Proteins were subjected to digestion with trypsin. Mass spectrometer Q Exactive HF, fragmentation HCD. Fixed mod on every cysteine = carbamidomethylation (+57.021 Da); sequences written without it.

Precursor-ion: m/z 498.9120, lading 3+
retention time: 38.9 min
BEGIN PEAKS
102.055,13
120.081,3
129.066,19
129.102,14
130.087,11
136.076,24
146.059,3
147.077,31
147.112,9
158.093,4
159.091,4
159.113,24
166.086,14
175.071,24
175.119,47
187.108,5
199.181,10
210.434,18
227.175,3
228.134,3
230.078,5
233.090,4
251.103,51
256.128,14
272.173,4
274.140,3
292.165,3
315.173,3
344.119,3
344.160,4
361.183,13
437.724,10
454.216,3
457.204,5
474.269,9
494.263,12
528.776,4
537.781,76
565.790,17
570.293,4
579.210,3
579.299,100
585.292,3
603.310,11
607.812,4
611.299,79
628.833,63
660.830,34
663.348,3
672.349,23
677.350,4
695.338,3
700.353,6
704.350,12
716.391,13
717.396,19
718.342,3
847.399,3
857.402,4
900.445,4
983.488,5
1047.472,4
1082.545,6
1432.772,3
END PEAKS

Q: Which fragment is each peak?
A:
175.119,y1
361.183,y3
474.269,y4
603.310,y5
718.342,y6
437.724,y7 2+
494.263,y8 2+
537.781,y9 2+
611.299,y10 2+
660.830,y11 2+
704.350,y12 2+
175.071,b2
274.140,b3
158.093,y1-NH3
344.160,y3-NH3
528.776,y9-H2O 2+
579.299,y10-CH4SO 2+
628.833,y11-CH4SO 2+
672.349,y12-CH4SO 2+
695.338,y12-H2O 2+
256.128,b3-H2O
147.077,a2
159.113,internal SV-CO
187.108,internal SV
102.055,E immonium

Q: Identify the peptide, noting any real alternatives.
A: SSVM[Oxidation]SIRDEIADR [0.99]

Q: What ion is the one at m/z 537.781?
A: What appears at m/z 537.781 is y9 2+, namely the last 9 residues (SIRDEIADR), charge 2+.

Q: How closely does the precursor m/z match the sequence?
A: The mass error is -0.2 ppm, as the calculated m/z is 498.9121.

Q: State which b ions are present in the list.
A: b2 and b3.

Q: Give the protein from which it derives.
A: Cytosol non-specific dipeptidase (pepD, Q189Q4), residues 364 to 376.